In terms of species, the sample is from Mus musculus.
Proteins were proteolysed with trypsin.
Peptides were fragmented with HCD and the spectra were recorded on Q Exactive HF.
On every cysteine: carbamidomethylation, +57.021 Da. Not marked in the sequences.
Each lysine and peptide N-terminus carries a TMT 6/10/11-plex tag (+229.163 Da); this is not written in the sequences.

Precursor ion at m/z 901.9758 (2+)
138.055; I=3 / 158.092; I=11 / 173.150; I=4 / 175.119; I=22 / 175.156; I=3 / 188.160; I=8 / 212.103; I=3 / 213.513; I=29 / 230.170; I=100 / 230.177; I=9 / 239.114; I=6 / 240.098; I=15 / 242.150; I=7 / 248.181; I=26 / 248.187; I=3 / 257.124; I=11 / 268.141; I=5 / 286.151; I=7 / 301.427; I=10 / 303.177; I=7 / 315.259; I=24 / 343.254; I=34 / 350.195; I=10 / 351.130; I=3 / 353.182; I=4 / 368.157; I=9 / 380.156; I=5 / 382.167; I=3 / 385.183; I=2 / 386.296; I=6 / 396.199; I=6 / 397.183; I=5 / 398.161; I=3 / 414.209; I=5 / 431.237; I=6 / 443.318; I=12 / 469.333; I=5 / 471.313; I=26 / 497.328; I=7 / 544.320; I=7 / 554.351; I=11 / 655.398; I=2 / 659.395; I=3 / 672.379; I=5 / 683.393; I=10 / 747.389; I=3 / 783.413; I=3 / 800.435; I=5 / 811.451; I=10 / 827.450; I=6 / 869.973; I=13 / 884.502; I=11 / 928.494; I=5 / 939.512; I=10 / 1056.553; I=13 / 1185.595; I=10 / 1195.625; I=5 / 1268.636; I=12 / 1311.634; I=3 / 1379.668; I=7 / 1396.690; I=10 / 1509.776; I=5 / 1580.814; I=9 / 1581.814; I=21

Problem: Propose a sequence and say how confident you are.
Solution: LQM[Oxidation]EQQQQLQQR
Reliability: high
Not ruled out: none close

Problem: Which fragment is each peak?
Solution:
| m/z | ion |
|---|---|
| 158.092 | y1-NH3 |
| 175.119 | y1 |
| 230.170 | whole tag |
| 286.151 | y2-NH3 |
| 303.177 | y2 |
| 315.259 | a1 |
| 343.254 | b1 |
| 385.183 | QQQ internal |
| 414.209 | y3-NH3 |
| 431.237 | y3 |
| 443.318 | a2 |
| 471.313 | b2 |
| 544.320 | y4 |
| 554.351 | b3-CH4SO |
| 672.379 | y5 |
| 683.393 | b4-CH4SO |
| 747.389 | b4 |
| 783.413 | y6-NH3 |
| 800.435 | y6 |
| 811.451 | b5-CH4SO |
| 869.973 | prec-CH4SO^2+ |
| 928.494 | y7 |
| 939.512 | b6-CH4SO |
| 1056.553 | y8 |
| 1185.595 | y9 |
| 1195.625 | b8-CH4SO |
| 1268.636 | y10-CH4SO |
| 1396.690 | y11-CH4SO |

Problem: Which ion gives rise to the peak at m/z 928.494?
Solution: The ion y7 accounts for m/z 928.494: the last 7 residues (QQQLQQR), charge 1+.

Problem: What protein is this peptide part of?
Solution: Mitochondrial import receptor subunit TOM22 homolog (Tomm22, Q9CPQ3), residues 106 to 117.